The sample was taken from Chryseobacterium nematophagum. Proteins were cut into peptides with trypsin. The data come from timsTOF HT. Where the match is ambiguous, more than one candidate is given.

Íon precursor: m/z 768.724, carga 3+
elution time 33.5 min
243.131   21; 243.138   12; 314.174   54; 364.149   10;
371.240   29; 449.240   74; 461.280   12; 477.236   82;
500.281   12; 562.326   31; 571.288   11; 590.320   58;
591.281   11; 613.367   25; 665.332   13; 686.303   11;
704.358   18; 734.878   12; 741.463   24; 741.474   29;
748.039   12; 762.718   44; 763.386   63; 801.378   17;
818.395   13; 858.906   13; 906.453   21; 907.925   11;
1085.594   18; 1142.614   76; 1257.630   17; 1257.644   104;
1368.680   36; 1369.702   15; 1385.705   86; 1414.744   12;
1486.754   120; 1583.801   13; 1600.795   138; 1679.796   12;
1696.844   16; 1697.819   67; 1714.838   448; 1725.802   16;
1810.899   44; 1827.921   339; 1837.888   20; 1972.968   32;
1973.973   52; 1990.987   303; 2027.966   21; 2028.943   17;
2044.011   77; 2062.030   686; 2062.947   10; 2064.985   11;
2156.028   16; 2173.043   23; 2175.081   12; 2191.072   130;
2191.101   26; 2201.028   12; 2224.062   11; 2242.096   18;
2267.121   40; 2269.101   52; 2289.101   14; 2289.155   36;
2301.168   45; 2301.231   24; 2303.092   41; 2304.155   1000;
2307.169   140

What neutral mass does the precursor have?
It comes to 2303.150 Da, via (m/z − 1.00728) × 3.

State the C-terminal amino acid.
R, that is, arginine.

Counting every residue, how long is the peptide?
21 amino acid residues.

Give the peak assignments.
b2	243.131
b3	314.174
internal-EAY	364.149
y3	371.240
a4	449.240
b4	477.236
y4	500.281
a5	562.326
b5	590.320
y5	613.367
b6	704.358
y14-H2O++	734.878
y6	741.463
precursor-H2O+++	762.718
b7-NH3	801.378
y10	1085.594
y11	1142.614
y12	1257.644
y13-NH3	1368.680
y13	1385.705
y14	1486.754
y15	1600.795
y16-NH3	1697.819
y16	1714.838
y17-NH3	1810.899
y17	1827.921
y18-H2O	1972.968
y18-NH3	1973.973
y18	1990.987
y19-H2O	2044.011
y19	2062.030
y20-H2O	2173.043
y20	2191.072
precursor	2304.155

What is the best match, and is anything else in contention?
LEAYINNTQN[+0.9840]GGSAEKLEPVR [very strong, 98%]

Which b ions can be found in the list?
b2, b3, b4, b5 and b6.

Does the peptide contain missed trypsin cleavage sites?
No cut occurred after K16, so the count is 1.

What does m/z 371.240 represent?
The peak at m/z 371.240 comes from y3, that is, the last 3 residues (PVR), charge 1+.

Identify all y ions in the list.
y3, y4, y5, y6, y10, y11, y12, y13, y14, y15, y16, y17, y18, y19 and y20.